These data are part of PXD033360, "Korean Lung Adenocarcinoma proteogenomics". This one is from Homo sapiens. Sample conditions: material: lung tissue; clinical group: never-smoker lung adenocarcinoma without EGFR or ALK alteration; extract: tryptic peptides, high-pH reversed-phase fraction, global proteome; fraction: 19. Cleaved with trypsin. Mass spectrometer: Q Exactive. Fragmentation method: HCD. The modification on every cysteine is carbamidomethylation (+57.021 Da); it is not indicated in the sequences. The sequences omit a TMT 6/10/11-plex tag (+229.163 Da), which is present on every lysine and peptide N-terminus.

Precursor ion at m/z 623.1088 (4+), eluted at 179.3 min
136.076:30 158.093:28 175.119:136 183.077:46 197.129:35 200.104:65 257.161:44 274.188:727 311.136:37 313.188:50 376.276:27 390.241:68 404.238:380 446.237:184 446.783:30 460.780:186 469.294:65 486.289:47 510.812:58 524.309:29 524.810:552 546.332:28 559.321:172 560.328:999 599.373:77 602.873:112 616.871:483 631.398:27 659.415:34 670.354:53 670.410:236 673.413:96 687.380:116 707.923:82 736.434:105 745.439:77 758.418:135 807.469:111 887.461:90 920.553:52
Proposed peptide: GAQLAHIQALISGIEAQLGDVR - 99%
Calculated mass: 2488.3965 Da
Explained intensity: 89%
Backbone bonds with an ion: 17 of 21
Source protein: Keratin, type I cytoskeletal 19 (KRT19, P08727)
Protein's organism: Homo sapiens
Precursor neutral mass: 2488.406 Da
Fragment annotation: 158.09: y1-NH3 | 175.12: y1 | 200.10: int. AQ | 257.16: y2-NH3 | 274.19: y2 | 313.19: int. AQL | 404.24: b6++ | 446.24: y4 | 460.78: b7++ | 486.29: b3 | 524.81: b8++ | 559.32: y5 | 560.33: b9++ | 599.37: b4 | 616.87: b10++ | 670.35: y6-NH3 | 670.41: b5 | 673.41: b11++ | 687.38: y6 | 707.92: b12-H2O++ | 736.43: b13-H2O++ | 745.44: b13++ | 758.42: y7 | 807.47: b6 | 887.46: y8 | 920.55: b7